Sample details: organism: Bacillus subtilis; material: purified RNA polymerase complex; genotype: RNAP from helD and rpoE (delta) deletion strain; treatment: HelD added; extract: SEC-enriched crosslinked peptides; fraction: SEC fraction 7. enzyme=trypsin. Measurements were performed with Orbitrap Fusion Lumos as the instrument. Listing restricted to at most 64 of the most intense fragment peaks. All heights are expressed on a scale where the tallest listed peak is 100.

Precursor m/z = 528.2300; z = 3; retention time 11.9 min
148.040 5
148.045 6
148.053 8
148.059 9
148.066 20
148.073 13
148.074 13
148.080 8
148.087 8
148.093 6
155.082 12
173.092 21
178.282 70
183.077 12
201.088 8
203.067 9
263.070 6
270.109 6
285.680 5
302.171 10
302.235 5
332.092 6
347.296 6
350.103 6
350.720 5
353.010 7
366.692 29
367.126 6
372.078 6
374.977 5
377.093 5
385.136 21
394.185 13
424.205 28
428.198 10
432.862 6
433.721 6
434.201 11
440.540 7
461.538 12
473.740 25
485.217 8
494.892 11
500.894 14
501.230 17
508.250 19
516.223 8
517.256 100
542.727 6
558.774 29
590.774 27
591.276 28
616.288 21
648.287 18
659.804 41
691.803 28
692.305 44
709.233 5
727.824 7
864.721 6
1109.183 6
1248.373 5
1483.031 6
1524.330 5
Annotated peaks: 517.26 y10++, 692.31 y13++ 13C, 659.80 y13-CH4SO++, 558.77 y11-CH4SO++, 366.69 y7++, 691.80 y13++, 424.21 y8++, 591.28 y11++ 13C, 590.77 y11++, 473.74 y9++, 616.29 y12-CH4SO++, 385.14 b4-H2O, 173.09 a2, 508.25 y10-H2O++, 648.29 y12++, 183.08 b2-H2O, 461.54 y13+++, 302.17 y6++, 201.09 b2, 485.22 y14+++, 270.11 b3-H2O, 350.10 int SDM[+15.9949], 332.09 int SDM[+15.9949]-H2O
Shortlist:
  EASDM[+15.9949]SVDETGGGRR | 99%
Modifications: oxidation on M5 | Theoretical neutral mass: 1581.6689 Da | Error: -0.5 ppm | Matched intensity: 58% | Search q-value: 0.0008 | Neutral mass: 1581.668 Da